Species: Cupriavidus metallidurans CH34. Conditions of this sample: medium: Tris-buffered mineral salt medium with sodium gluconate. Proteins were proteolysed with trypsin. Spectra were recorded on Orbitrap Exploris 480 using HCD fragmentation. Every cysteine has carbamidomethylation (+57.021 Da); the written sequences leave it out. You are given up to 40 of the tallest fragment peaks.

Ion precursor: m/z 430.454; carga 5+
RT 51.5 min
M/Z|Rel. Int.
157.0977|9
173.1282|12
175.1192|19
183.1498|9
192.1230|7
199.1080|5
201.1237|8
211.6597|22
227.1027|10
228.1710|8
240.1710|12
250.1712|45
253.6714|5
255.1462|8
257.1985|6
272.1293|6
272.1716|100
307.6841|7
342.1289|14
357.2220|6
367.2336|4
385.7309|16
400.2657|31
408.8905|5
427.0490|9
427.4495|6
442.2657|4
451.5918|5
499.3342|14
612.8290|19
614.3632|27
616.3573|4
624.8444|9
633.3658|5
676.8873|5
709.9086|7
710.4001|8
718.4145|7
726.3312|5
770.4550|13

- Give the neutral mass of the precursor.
  Mass (neutral) 2147.234 Da, computed as (m/z − 1.00728) × 5.

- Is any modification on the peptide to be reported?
  No.

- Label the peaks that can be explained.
  y1 +R 175.1192 | y2 +P 272.1716 | y3 +K 400.2657 | y4 +V 499.3342 | y4^2+ 250.1712 | y5 +D 614.3632 | y5^2+ 307.6841 | y6^2+ +V 357.2220 | y7 +G 770.4550 | y7^2+ 385.7309 | y8^2+ +L 442.2657 | y11^2+ +PED 612.8290 | y11^3+ 408.8905 | y12^2+ +K 676.8873 | y12^3+ 451.5918 | b2 +KK 257.1985 | b11^2+ 633.3658 | b13^2+ +LG 718.4145 | y2-NH3 255.1462 | y3-NH3^2+ 192.1230 | b2-NH3 240.1710 | b11-NH3^2+ 624.8444 | b13-NH3^2+ 709.9086 | precursor-NH3^5+ 427.0490 | internal GV 157.0977 | internal TV-CO 173.1282 | internal PE-CO 199.1080 | internal TV 201.1237 | internal PE 227.1027 | internal VK 228.1710 | internal PED 342.1289

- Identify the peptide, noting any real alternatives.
  KKPLETVKPEDLGVDVKPR
Match confidence: 99%

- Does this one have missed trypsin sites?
  Cleavage did not occur after K1; the total is 1.

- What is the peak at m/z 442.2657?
  At m/z 442.2657: y8^2+, corresponding to the last 8 residues (LGVDVKPR), charge 2+.